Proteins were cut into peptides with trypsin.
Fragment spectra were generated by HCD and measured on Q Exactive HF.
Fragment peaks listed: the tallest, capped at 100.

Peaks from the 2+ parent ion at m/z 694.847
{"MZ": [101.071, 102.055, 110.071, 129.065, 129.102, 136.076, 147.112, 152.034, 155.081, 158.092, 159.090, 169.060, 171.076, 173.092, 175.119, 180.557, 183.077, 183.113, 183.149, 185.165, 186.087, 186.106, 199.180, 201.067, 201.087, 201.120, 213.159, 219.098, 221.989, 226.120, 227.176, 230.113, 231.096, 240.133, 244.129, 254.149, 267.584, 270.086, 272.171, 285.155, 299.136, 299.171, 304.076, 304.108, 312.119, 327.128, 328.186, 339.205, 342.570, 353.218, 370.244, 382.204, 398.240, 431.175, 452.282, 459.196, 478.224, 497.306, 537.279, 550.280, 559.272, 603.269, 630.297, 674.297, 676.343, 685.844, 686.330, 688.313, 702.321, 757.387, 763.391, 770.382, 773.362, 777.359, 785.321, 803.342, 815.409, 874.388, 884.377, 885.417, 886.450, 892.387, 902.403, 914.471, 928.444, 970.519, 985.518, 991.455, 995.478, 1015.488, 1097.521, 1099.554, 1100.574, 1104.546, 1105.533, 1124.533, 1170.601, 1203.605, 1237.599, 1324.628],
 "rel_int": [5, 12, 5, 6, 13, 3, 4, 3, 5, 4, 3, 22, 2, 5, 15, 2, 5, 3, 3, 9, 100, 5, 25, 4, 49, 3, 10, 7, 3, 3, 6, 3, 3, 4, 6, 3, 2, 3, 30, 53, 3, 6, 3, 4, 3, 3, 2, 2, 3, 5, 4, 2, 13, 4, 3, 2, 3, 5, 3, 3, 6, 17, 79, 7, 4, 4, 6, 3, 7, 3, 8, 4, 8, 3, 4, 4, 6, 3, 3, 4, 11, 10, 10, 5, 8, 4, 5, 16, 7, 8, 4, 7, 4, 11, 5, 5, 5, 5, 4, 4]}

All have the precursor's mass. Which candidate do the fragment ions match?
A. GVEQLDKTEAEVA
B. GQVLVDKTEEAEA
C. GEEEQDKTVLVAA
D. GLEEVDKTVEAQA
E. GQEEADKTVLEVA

(B)
A count of matched b and y ions gives 0 for A, 14 for B, 1 for C, 0 for D and 2 for E.

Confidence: 0.99
Ion assignments: 101.071 is immonium Q; 102.055 is immonium E; 158.092 is a2+; 169.060 is b2-NH3+; 186.087 is b2+; 201.087 is y2-H2O+; 219.098 is y2+; 285.155 is b3+; 328.186 is internal LVD; 370.244 is a4+; 398.240 is b4+; 431.175 is internal TEEA; 497.306 is b5+; 550.280 is b10++; 685.844 is prec-H2O++; 686.330 is prec-NH3++; 777.359 is y7+; 874.388 is y8-H2O+; 892.387 is y8+; 970.519 is b9+; 991.455 is y9+; 1099.554 is b10+; 1104.546 is y10+; 1170.601 is b11+; 1203.605 is y11+